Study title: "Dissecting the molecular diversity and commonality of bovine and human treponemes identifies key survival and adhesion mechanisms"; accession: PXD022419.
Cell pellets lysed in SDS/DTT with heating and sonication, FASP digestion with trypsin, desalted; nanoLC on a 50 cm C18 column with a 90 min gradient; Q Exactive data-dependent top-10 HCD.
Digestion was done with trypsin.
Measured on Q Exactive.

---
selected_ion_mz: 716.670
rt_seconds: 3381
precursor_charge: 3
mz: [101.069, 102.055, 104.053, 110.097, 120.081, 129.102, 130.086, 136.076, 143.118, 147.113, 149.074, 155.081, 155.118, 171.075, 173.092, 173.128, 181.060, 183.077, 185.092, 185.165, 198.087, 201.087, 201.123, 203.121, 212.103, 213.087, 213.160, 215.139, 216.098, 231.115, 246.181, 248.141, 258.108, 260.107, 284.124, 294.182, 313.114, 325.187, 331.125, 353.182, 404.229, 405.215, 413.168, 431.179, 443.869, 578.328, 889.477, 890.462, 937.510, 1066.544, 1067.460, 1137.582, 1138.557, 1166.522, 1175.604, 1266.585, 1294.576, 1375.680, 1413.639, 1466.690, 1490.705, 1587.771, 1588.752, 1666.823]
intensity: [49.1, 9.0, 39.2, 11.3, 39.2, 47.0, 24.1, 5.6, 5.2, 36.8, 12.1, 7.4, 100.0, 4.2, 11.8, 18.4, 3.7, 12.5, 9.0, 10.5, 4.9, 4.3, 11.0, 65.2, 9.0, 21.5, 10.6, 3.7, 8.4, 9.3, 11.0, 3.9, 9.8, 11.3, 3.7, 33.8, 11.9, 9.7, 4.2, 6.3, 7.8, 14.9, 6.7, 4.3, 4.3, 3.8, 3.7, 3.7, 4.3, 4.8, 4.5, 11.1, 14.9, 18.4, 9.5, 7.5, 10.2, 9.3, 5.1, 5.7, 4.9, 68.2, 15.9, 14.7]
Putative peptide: VMQSDPDAEYRFMGVQFK 0.90
Chemical formula: C95H142N24O29S2
Monoisotopic mass: 2146.9816 Da
Intensity explained: 47%
Cleavages seen: 8 of 17
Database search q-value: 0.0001
Source protein: Flagellar filament outer layer protein FlaA (FUT82_03550, A0A0B7GV46)
Residues whose order the peaks leave open: V1-M2, Q3-D5, A8-E9, Y10-M13, G14-Q16
Annotated peaks: imm E (102.06) | imm M (104.05) | imm F (120.08) | y1-H2O (129.10) | y1-NH3 (130.09) | imm Y (136.08) | y1 (147.11) | a2 (203.12) | b2 (231.12) | internal PDA (284.12) | y2 (294.18) | internal QSD-H2O (313.11) | internal QSD (331.13) | y3-H2O (404.23) | y3-NH3 (405.22) | internal PDAE (413.17) | y5 (578.33) | y9 (1175.60) | y11 (1375.68) | y12 (1490.71) | y13 (1587.77)
Likely co-fragmented peptide: EAGLLSIDDVAEKYREDVK, 3+, precursor 717.37. Ions: b2 (201.09) | y2 (246.18) | b3 (258.11) | y7 (937.51) | y8 (1066.54) | y9 (1137.58) | y14 (1666.82)